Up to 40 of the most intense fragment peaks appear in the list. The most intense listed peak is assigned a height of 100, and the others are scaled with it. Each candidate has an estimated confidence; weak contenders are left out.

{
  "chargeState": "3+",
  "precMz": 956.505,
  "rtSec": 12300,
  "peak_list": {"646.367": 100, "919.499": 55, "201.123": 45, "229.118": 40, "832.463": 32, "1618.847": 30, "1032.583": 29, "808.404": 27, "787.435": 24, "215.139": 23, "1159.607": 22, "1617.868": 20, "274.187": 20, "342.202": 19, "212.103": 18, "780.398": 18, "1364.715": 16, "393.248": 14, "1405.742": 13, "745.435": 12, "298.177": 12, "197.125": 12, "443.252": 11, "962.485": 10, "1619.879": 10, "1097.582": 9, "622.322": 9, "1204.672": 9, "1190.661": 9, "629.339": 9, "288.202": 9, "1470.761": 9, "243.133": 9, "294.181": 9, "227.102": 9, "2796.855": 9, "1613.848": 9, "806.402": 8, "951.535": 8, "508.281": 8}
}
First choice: DILTPPVVDNWPGVSSSALSSVPNFLR
Match confidence: 90%
Modifications: none; Elemental formula: C130H203N33O40; Intensity explained: 64%; Bond coverage: 12 of 26; Taxon: Schistosoma mansoni; Observed mass: 2866.493 Da; Stretches of unproven order: D1-I2, P5-W11, P12-V14, S17-A18, P23-F25, L26-R27
Matched peaks: {"288.202": "y(2)", "646.367": "y(5)", "745.435": "y(6)", "832.463": "y(7)", "919.499": "y(8)", "1032.583": "y(9)", "1190.661": "y(11)", "1364.715": "y(13)", "1617.868": "y(16)", "229.118": "b(2)", "342.202": "b(3)", "443.252": "b(4)", "629.339": "y(5)-NH3", "508.281": "y(9)-NH3++", "201.123": "a(2)", "212.103": "internal PN", "215.139": "internal LT", "294.181": "internal PPV", "393.248": "internal PPVV", "622.322": "internal PPVVDN"}

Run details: Organism: Schistosoma mansoni. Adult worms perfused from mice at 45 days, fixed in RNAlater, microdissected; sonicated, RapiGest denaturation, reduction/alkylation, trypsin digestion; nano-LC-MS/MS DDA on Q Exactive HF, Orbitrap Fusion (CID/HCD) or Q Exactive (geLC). Sample details: material: male head; time: adult, 45 days after mouse infection; sex: male. Digestion enzyme: trypsin.